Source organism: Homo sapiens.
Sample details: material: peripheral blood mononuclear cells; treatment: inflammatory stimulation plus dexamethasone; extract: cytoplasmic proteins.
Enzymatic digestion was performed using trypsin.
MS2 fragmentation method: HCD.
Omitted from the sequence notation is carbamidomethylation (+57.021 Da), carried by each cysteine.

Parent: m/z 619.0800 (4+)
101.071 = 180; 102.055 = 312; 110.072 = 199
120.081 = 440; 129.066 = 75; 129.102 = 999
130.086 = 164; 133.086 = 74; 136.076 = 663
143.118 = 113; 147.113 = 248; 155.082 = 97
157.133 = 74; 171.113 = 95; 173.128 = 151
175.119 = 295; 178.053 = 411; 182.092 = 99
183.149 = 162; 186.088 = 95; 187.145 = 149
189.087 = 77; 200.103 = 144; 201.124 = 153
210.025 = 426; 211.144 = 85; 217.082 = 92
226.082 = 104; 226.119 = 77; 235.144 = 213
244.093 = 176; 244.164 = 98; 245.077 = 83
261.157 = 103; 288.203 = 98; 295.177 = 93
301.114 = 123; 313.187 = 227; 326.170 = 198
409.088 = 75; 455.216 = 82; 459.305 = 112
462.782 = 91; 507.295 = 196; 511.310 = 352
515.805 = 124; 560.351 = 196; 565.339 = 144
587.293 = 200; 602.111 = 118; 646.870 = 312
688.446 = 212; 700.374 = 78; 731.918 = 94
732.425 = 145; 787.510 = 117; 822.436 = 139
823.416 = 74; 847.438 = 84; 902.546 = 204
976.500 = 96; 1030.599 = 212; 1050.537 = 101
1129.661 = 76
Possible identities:
* QAIPLDEN[+0.9840]EGIYVQDVKTGKVR: 90%
* QAIPLDENEGIYVQDVKTGKVR with an M+1 precursor: 10%
Theoretical neutral mass: 2472.2860 Da
Mass error: +2.0 ppm
Share of listed intensity explained: 39%
From protein: Major vault protein (MVP, Q14764)
Species: Homo sapiens
Order not fixed by the main ion series: Q1-A2, P4-E9, G10-I11, G19-V21
Assigned peaks (first sequence):
101.071 = 180 a1; 102.055 = 312 immonium E; 110.072 = 199 none
120.081 = 440 none; 129.066 = 75 none; 129.102 = 999 none
130.086 = 164 none; 133.086 = 74 none; 136.076 = 663 immonium Y
143.118 = 113 none; 147.113 = 248 none; 155.082 = 97 none
157.133 = 74 none; 171.113 = 95 none; 173.128 = 151 none
175.119 = 295 y1; 178.053 = 411 none; 182.092 = 99 b2-18
183.149 = 162 none; 186.088 = 95 none; 187.145 = 149 none
189.087 = 77 none; 200.103 = 144 b2; 201.124 = 153 none
210.025 = 426 none; 211.144 = 85 none; 217.082 = 92 none
226.082 = 104 none; 226.119 = 77 none; 235.144 = 213 none
244.093 = 176 none; 244.164 = 98 none; 245.077 = 83 none
261.157 = 103 none; 288.203 = 98 none; 295.177 = 93 b3-18
301.114 = 123 none; 313.187 = 227 b3; 326.170 = 198 int(PLD)
409.088 = 75 none; 455.216 = 82 int(PLDE); 459.305 = 112 y4
462.782 = 91 none; 507.295 = 196 y9-17(2+); 511.310 = 352 none
515.805 = 124 y9(2+); 560.351 = 196 y5; 565.339 = 144 y10(2+)
587.293 = 200 none; 602.111 = 118 none; 646.870 = 312 y11(2+)
688.446 = 212 y6; 700.374 = 78 none; 731.918 = 94 y13(2+)
732.425 = 145 y13(2+) iso1; 787.510 = 117 y7; 822.436 = 139 none
823.416 = 74 none; 847.438 = 84 none; 902.546 = 204 y8
976.500 = 96 none; 1030.599 = 212 y9; 1050.537 = 101 none
1129.661 = 76 y10